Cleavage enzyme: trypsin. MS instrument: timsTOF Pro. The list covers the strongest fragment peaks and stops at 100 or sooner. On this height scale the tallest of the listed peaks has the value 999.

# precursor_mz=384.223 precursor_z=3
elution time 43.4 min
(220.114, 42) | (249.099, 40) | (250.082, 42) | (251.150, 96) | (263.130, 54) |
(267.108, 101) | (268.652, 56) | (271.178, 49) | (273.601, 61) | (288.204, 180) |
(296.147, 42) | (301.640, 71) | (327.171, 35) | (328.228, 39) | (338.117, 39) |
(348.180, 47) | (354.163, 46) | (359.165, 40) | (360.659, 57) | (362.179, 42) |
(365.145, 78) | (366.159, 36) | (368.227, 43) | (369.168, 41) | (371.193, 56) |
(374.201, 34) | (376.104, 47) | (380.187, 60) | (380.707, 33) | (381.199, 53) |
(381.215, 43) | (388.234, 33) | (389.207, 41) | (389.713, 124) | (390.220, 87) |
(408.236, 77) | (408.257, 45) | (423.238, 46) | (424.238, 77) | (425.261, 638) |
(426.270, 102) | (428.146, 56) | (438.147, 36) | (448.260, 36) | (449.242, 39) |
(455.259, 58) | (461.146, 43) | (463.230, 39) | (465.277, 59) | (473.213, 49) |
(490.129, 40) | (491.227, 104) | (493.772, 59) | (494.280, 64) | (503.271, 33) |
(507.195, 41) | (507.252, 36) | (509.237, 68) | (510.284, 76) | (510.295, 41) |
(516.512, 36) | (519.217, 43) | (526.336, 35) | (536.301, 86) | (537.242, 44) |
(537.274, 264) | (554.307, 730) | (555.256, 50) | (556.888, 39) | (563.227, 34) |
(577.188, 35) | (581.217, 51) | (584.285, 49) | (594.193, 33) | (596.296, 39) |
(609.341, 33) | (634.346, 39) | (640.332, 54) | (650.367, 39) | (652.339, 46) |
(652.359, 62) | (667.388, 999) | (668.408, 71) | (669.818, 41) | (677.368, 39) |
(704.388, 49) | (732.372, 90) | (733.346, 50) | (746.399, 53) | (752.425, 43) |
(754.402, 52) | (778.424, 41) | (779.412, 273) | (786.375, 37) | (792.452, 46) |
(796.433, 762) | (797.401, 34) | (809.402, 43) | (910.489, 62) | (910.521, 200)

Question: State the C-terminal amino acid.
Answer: Arginine, symbol R.

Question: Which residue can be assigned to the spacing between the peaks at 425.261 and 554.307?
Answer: The residue mass of glutamate (E) is 129.043, which matches the gap of 129.046.

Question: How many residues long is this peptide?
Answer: 9 residues.

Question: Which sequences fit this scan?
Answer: LQLELEHLR, 99%

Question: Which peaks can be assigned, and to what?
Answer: 249.099 int. EH-H2O | 251.150 int. HL | 267.108 int. EH | 268.652 y4-H2O²⁺ | 271.178 y2-NH3 | 288.204 y2 | 371.193 int. QLE | 389.713 y6-H2O²⁺ | 408.236 y3-NH3 | 425.261 y3 | 455.259 y7²⁺ | 509.237 int. ELEH | 510.284 y8-H2O²⁺ | 536.301 y4-H2O | 537.274 y4-NH3 | 554.307 y4 | 650.367 y5-NH3 | 667.388 y5 | 778.424 y6-H2O | 779.412 y6-NH3 | 796.433 y6

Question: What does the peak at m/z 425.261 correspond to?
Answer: The signal at m/z 425.261 is annotated y3: the last 3 residues (HLR), charge 1+.

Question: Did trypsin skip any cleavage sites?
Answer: No.

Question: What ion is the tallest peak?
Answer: The ion y5 gives the peak at m/z 667.388; it corresponds to the last 5 residues (LEHLR), charge 1+.

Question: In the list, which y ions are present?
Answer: y2, y3, y4, y5, y6 and y7.